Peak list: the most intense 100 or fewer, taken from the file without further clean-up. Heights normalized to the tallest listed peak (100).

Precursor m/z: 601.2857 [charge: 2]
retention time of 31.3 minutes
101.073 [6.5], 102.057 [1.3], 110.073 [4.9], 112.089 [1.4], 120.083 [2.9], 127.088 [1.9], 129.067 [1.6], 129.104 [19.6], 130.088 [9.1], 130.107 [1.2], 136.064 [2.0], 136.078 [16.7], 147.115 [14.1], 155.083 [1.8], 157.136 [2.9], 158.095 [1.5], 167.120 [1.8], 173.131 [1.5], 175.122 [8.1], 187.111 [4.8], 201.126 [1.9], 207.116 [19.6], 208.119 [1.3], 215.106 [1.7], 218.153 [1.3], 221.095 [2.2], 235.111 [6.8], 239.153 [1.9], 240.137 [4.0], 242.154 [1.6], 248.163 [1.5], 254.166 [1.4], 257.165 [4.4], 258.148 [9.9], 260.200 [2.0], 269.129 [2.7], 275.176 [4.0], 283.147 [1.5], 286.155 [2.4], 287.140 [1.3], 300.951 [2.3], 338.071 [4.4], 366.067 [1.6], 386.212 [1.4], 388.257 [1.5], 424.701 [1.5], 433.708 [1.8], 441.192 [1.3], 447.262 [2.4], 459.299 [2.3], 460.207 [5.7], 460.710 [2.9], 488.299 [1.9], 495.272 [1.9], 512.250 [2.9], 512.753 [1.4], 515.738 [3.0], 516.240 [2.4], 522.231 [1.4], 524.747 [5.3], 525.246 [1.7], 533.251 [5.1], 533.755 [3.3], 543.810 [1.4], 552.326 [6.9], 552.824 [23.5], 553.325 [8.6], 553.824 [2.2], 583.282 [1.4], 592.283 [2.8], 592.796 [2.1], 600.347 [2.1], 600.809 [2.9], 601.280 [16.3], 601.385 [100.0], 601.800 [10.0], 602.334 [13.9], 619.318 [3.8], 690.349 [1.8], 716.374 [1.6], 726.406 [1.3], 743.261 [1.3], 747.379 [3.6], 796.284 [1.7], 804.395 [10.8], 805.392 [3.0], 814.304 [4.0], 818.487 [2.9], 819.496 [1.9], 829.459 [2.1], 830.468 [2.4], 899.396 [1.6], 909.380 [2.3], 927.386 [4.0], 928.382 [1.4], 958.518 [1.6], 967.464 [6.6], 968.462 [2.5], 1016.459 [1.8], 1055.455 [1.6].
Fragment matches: 147.115 y1 +K, 248.163 y2 +T, 447.262 y4 +AQ, 619.318 y6 +GN[Deamidated], 690.349 y7 +A, 747.379 y8 +G, 804.395 y9 +G, 967.464 y10 +Y, 235.111 b2 +SF, 1055.455 b11, 129.104 y1-H2O, 130.088 y1-NH3, 207.116 a2, 592.283 precursor-H2O 2+, 101.073 imm. Q, 120.083 imm. F, 136.078 imm. Y, 130.107 y1-H2O M+1, 208.119 a2 M+1, 805.392 y9 M+1, 968.462 y10 M+1
Best hit: SFYGGAGN[Deamidated]AQTK
P(correct): 0.98
Chemical formula: C52H76N14O19
Error: +13.1 ppm
Matched intensity: 28%
Source protein: Ethanolamine carboxysome structural protein, BMC family (eutL, A0A1D2L255)
Residues: 67-78
Organism: Brochothrix thermosphacta
Observed mass: 1200.557 Da
Order taken from the database: S1-F2, G7-N8, A9-Q10

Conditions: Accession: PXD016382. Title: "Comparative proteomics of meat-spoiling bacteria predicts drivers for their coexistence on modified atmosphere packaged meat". The sample: material: bacterial cells; medium: meat simulation medium; time: exponential growth phase. Digestion: trypsin. Precursors were fragmented using HCD; instrument: Q Exactive HF-X.